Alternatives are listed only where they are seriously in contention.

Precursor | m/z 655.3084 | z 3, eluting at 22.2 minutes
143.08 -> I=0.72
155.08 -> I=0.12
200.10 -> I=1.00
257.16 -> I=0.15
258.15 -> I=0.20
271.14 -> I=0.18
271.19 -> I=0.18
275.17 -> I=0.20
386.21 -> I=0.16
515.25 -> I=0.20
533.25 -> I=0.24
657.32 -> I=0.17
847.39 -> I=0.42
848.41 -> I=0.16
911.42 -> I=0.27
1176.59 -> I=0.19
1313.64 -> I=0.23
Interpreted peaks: y2 275.17, y4 533.25, y10 1176.59, y11 1313.64, y11++ 657.32, y15++ 847.39, y17++ 911.42, b2 143.08, b3 200.10, b4 271.14, y2-H2O 257.16, y2-NH3 258.15, y3-H2O 386.21, y4-H2O 515.25
Leading candidate: AAGAAGDHHADTEVKEEQK
Match confidence: fairly confident
Chemical formula: C80H126N26O32 | Calculated mass: 1962.9031 Da | Share of listed intensity explained: 90% | Bonds covered: 7 of 18 | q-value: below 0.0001 | Protein: peptidylprolyl isomerase (FKBP4, A0A3Q2HX27) | Species: Equus caballus | Neutral mass: 1962.903 Da

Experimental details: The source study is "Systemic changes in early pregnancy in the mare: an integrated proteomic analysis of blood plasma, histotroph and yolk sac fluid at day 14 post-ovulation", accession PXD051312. organism=Equus caballus. The peptides result from digestion with trypsin. Which fragmentation method? HCD.